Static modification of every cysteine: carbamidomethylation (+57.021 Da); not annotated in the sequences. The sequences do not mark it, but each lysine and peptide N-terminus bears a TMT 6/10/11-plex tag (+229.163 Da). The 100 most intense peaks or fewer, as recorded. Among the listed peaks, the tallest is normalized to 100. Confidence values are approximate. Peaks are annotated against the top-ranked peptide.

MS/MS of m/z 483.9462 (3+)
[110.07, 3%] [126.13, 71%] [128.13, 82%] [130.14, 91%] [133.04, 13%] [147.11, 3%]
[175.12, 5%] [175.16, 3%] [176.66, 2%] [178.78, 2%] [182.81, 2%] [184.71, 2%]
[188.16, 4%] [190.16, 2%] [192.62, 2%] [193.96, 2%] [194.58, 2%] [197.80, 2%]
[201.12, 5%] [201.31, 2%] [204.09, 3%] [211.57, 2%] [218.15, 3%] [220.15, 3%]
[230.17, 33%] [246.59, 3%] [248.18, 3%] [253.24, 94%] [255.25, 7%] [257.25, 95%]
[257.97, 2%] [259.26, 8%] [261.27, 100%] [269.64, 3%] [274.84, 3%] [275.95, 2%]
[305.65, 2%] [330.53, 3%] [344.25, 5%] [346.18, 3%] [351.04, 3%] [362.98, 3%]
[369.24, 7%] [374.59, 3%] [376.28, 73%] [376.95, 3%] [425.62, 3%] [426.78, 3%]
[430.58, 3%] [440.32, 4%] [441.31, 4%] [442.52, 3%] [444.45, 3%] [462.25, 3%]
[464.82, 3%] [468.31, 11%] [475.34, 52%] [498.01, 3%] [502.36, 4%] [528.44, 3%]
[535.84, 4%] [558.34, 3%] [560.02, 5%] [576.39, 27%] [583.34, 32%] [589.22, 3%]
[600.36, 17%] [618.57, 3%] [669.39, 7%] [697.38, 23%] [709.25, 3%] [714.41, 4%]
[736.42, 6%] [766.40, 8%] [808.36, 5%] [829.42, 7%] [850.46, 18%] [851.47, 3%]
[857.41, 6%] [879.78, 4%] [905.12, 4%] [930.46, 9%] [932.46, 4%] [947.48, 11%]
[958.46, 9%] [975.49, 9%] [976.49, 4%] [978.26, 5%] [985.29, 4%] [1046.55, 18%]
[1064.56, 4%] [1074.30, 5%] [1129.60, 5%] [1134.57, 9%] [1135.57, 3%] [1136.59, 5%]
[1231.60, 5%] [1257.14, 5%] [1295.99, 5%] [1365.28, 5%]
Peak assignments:
376.28,y1 +K
475.34,y2 +V
576.39,y3 +T
736.42,y4 +C
850.46,y5 +N
1064.56,y7 +VD
600.36,b3 +RVD
714.41,b4 +N
975.49,b6 +CT
947.48,y6-H2O
1046.55,y7-H2O
468.31,b2-NH3
583.34,b3-NH3
697.38,b4-NH3
857.41,b5-NH3
958.46,b6-NH3
133.04,Imm-C(cam)
230.17,cleaved tag
126.13,reporter ion
128.13,reporter ion
130.14,reporter ion
851.47,y5 isotope
976.49,b6 isotope
Proposed sequence: RVDNCTVK (high)
Molecular formula: C55[13C]8H110N16[15N]2O18S | Calculated mass: 1448.8175 Da | Backbone bonds with an ion: 6 of 7 | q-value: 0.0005 | Residues the ladder does not order: V2-D3

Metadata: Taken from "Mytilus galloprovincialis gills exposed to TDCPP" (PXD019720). The origin of the sample is Mytilus galloprovincialis. The sample: run type: fraction series; material: gills; mixed conditions: control, solvent control (acetone) and TDCPP 10 µg/L at 7 and 28 days; extract: high pH reversed-phase peptide fraction; fraction: fraction 5. The digestion used trypsin. Instrument = LTQ Orbitrap Elite.